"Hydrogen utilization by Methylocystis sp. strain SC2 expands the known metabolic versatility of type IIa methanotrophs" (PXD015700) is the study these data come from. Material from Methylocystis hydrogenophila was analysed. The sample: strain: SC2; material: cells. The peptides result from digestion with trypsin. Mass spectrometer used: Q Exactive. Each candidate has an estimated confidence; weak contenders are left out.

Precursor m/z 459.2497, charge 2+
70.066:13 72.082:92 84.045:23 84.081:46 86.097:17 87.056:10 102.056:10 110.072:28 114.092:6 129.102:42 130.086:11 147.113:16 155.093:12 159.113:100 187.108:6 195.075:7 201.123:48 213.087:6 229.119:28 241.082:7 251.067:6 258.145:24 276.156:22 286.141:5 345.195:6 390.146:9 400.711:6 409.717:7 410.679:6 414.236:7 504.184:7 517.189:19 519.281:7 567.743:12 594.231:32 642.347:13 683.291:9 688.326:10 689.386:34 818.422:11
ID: VEGIKDEK, very high
Mods: none
Formula: C39H68N10O15
Calculated monoisotopic mass: 916.4866 Da
Error: -1.9 ppm
Backbone bonds with an ion: 6 of 7
Neutral mass: 916.485 Da
Peak labels:
70.066 13 unknown
72.082 92 imm. V
84.045 23 imm. E-H2O
84.081 46 imm. K-NH3
86.097 17 imm. L/I
87.056 10 unknown
102.056 10 imm. E
110.072 28 unknown
114.092 6 unknown
129.102 42 y1-H2O
130.086 11 y1-NH3
147.113 16 y1
155.093 12 unknown
159.113 100 unknown
187.108 6 unknown
195.075 7 unknown
201.123 48 a2
213.087 6 unknown
229.119 28 b2
241.082 7 unknown
251.067 6 unknown
258.145 24 a3
276.156 22 y2
286.141 5 b3
345.195 6 y6^2+
390.146 9 unknown
400.711 6 y7-H2O^2+
409.717 7 y7^2+
410.679 6 unknown
414.236 7 int(GIKD)
504.184 7 unknown
517.189 19 unknown
519.281 7 y4
567.743 12 unknown
594.231 32 unknown
642.347 13 b6
683.291 9 unknown
688.326 10 unknown
689.386 34 y6
818.422 11 y7